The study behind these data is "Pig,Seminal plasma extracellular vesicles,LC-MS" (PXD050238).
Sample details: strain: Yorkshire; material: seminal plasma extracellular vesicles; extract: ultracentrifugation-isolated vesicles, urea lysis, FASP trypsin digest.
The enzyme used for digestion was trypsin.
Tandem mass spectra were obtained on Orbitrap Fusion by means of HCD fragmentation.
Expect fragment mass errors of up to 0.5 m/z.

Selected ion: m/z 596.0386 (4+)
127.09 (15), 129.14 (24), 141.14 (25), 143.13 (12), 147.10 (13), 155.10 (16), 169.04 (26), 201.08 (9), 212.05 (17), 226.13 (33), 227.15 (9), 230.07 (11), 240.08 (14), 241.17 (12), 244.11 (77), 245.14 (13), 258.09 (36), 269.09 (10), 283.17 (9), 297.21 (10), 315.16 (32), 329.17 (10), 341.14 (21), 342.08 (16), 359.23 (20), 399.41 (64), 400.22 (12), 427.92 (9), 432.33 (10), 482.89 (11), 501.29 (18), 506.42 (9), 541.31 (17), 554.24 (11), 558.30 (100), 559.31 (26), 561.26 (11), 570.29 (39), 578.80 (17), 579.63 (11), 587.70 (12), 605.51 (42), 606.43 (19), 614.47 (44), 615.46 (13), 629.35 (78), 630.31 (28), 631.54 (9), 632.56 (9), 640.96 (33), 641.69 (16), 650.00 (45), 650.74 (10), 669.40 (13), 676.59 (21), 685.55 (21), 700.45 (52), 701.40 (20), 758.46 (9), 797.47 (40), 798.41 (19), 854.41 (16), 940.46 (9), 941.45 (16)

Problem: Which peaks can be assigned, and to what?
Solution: y1 (147.10); y2 (244.11); y3 (315.16); y5 (501.29); y6 (558.30); y7 (629.35); y8 (700.45); y9 (797.47); y9++ (399.41); y10 (854.41); y10++ (427.92); y11 (941.45); b2 (258.09); b3 (359.23); b10++ (578.80); b11++ (614.47); b12++ (650.00); b13++ (685.55); y1-H2O (129.14); y2-H2O (226.13); y3-H2O (297.21); y6-NH3 (541.31); b2-H2O (240.08); b3-H2O (341.14); b12-H2O++ (640.96); a2 (230.07); y6 13C (559.31); y7 13C (630.31); y8 13C (701.40); y9 13C (798.41)

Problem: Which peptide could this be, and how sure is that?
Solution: QETPKDAEQEAAAASGPAAGGEAPK, probability 99%

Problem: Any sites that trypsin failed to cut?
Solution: 1 left uncut: after K5.

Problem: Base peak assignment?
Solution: The signal at m/z 558.30 corresponds to y6, namely the last 6 residues (GGEAPK), charge 1+.

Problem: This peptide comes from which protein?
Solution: Brain abundant membrane attached signal protein 1 (BASP1, A0A8D0PSH7), residues 101 to 125.